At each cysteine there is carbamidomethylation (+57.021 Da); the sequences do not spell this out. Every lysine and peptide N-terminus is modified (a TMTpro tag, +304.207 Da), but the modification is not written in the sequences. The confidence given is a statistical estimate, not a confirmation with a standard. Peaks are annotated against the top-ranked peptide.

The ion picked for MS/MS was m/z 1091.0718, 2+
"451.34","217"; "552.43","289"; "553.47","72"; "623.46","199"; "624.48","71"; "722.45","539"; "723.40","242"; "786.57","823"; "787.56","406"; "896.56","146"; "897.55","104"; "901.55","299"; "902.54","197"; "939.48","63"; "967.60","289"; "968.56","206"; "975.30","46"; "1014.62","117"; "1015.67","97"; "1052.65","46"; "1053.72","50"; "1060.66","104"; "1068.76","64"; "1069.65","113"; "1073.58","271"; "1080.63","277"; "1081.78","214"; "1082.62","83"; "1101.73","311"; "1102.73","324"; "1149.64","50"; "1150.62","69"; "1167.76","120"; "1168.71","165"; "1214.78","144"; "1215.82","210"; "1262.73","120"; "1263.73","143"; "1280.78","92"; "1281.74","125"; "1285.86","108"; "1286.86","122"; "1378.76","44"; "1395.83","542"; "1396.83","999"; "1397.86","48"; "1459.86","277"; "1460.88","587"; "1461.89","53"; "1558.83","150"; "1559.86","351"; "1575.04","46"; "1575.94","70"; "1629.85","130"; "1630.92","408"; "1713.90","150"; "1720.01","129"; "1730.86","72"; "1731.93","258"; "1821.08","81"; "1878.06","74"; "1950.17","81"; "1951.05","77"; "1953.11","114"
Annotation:
451.34: y1
552.43: y2
553.47: y2 isotope
623.46: y3
624.48: y3 isotope
786.57: y4
787.56: y4 isotope
896.56: b6
897.55: b6 isotope
901.55: y5
902.54: y5 isotope
939.48: a7
967.60: b7
968.56: b7 isotope
1014.62: y6
1052.65: a8
1080.63: b8
1081.78: b8 isotope
1101.73: y7
1149.64: b9-H2O
1150.62: b9-NH3
1167.76: b9
1214.78: y8
1262.73: b10-H2O
1263.73: b10-NH3
1280.78: b10
1285.86: y9
1378.76: b11-NH3
1395.83: b11
1558.83: b12
1629.85: b13
1713.90: b14-NH3
1730.86: b14
Interpretation: GTGNDM(+15.99)ALSLDYATK - 99%
Monoisotopic mass: 2180.1280 Da
Error: +0.5 ppm
Intensity explained: 50%
Bond coverage: 9 of 14
Organism: Streptomyces venezuelae
Measured neutral mass: 2180.129 Da

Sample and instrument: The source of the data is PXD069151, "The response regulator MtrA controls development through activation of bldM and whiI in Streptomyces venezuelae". Sample organism: Streptomyces venezuelae. Mycelium from 5-day agar colonies lysed (SDS, French press, boiling), methanol/chloroform precipitated, trypsin digested, TMT16plex (12 channels) labelled, pooled, high-pH reversed-phase fractionated, analysed on Orbitrap Eclipse with RTS. The sample: strain: NRRL B-65442; material: mycelium from agar colonies; time: 5 days; mixed channels: wild type and mtrA deletion, each on MYM agar and R2YE agar; genome: NZ_CP018074.1. The protease used was trypsin. Precursors were fragmented using CID; instrument: Orbitrap Eclipse. Fragment tolerance: 0.5 m/z.